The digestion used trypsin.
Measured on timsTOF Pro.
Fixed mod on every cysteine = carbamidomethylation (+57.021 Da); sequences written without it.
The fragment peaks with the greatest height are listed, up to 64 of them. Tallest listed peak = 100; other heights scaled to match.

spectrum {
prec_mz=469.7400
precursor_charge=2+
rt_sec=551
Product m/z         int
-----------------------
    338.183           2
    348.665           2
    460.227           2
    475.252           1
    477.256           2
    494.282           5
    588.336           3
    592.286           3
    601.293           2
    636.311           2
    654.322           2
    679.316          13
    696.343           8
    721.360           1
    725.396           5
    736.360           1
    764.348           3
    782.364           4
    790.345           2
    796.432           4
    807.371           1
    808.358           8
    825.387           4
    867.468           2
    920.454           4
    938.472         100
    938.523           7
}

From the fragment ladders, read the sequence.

Precursor m/z = 469.7400, charge = 2+, neutral mass = 937.465 Da.

In the y series, reading runs from the C-terminus and begins at water plus a proton (19.018):
y2 338.183: +319.165 = maybe R + Y; order not shown
y3 494.282: +156.099 = R
y5 696.343: +202.061 = maybe A + M, or D + S; order not shown
y6 825.387: +129.044 = E
Intact peptide (MH+) less the final y ion: 113.09 = L/I

Starting from a proton (1.007), the b series reads from the N-terminus:
b 601.293: +600.286 = a stretch that the mass alone does not identify
b 764.348: +163.055 = Y
From the final b ion to the full peptide (MH+, water subtracted): 156.11 = R

Combined: LE{202.061}RYR. These steps give only the mass of each gap. Leu and Ile weigh the same, so both are written L.

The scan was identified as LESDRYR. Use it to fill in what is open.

SD weighs 202.059, for the gap of 202.061.
Calculated mass 937.462 Da; observed 937.465 Da.

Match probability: 99%
Peak annotations: 338.18 is y2, 477.26 is y3-NH3, 494.28 is y3, 592.29 is y4-NH3, 601.29 is b5, 679.32 is y5-NH3, 696.34 is y5, 736.36 is a6, 764.35 is b6, 807.37 is y6-H2O, 808.36 is y6-NH3, 825.39 is y6, 938.47 is precursor
Another precursor seems to contribute: AAAHLEAGAK (2+, m/z 469.76): 475.25 is y5, 588.34 is y6, 721.36 is b8, 725.40 is y7, 796.43 is y8, 867.47 is y9